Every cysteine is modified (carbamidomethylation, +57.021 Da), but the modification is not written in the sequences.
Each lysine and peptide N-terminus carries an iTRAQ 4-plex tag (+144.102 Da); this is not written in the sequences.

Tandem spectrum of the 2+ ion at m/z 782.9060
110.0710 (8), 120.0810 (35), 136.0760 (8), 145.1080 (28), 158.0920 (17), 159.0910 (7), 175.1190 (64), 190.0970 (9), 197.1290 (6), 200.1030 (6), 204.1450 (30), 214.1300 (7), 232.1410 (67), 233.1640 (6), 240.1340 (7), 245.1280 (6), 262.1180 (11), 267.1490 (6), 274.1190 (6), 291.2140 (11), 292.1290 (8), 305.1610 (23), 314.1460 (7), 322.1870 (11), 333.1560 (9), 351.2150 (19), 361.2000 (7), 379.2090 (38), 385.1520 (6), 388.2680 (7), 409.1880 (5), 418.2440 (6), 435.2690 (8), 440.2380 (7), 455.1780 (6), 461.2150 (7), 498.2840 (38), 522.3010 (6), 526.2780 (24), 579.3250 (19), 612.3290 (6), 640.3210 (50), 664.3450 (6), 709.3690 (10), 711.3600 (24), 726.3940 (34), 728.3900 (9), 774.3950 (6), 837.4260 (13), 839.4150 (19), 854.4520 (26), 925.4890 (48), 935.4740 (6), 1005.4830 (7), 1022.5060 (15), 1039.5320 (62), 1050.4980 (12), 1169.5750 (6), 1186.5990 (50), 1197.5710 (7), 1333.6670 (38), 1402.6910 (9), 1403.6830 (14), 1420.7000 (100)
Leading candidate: SFFNAQFGSLFR
Estimated probability: 99%
Modifications: only the fixed ones; Molecular formula: C72[13C]3H105N18[15N]O18; Mass error: +1.2 ppm; Matched intensity: 77%; Taxon: Mus musculus; Precursor neutral mass: 1563.797 Da; Order taken from the database: none
Assigned peaks: 232.14 -> b1; 175.12 -> y1; 1039.53 -> y9; 640.32 -> b4; 1186.60 -> y10; 925.49 -> y8; 498.28 -> a3; 379.21 -> b2; 1333.67 -> y11; 120.08 -> F immonium; 726.39 -> y6; 204.15 -> a1; 145.11 -> tag ion; 854.45 -> y7; 711.36 -> b5; 526.28 -> b3; 305.16 -> y2-NH3; 351.22 -> a2; 839.42 -> b6; 579.33 -> y5; 158.09 -> y1-NH3; 1022.51 -> y9-NH3; 837.43 -> y7-NH3; 322.19 -> y2; 262.12 -> internal FN; 709.37 -> y6-NH3; 333.16 -> internal FNA; 435.27 -> y3; 292.13 -> internal FGS; 461.22 -> internal FNAQ; 361.20 -> b2-H2O; 314.15 -> internal NAQ; 274.12 -> internal FGS-H2O; 1169.58 -> y10-NH3; 612.33 -> a4; 418.24 -> y3-NH3; 522.30 -> y4; 200.10 -> internal AQ; 774.40 -> parent-NH3 2+; 409.19 -> internal FFN

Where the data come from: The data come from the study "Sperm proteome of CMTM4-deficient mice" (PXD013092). The biological material was derived from Mus musculus. Experimental condition: material: sperm; itraq mix: Cmtm4 knockout and wild type. The protease here was trypsin. MS used: Q Exactive.